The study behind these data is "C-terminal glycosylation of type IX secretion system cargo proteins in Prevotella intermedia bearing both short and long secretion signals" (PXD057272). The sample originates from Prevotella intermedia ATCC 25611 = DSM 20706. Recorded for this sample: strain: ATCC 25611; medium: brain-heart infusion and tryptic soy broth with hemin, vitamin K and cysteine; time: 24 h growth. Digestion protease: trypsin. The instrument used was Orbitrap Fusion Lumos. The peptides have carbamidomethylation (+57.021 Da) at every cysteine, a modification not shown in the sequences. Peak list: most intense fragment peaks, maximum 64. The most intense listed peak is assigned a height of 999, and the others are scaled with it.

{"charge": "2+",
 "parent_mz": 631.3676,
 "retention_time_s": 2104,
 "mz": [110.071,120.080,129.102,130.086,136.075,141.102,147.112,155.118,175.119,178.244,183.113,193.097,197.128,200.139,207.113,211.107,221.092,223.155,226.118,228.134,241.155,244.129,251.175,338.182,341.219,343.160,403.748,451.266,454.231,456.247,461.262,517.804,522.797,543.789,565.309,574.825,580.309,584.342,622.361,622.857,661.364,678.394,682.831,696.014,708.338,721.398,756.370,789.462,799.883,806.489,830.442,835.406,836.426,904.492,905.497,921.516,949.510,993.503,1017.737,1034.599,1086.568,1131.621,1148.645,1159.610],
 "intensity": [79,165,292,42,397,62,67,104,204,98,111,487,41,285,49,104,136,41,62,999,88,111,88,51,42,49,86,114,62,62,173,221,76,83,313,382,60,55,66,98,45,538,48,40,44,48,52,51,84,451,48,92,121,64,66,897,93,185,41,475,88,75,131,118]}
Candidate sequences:
1) INIDKLNLYR (99%)
Calculated mass: 1260.7190 Da
Error: +1.3 ppm
Observed mass: 1260.721 Da
Residues whose order the peaks leave open: none
Ion assignments: b2 228.13, y7 921.52, y5 678.39, y8 1034.60, y6 806.49, imm. Y 136.08, y9^2 574.83, y4 565.31, a2 200.14, y8^2 517.80, y1 175.12, y7^2 461.26, y9 1148.65, y3 451.27, DK internal 244.13, b2-NH3 211.11, prec-NH3^2 622.86, y6^2 403.75, y9-NH3 1131.62, prec-H2O^2 622.36, y7-NH3 iso1 905.50, y7-NH3 904.49, b4 456.25, b5 584.34, y2 338.18, y6-NH3 789.46, NID internal 343.16, y5-NH3 661.36, b3 341.22
Looks chimeric with: GYASFDYHIDSFRPSK (3+, m/z 630.63): y1 147.11, b2 221.09, y6 721.40, y7 836.43, y8 949.51, y9 1086.57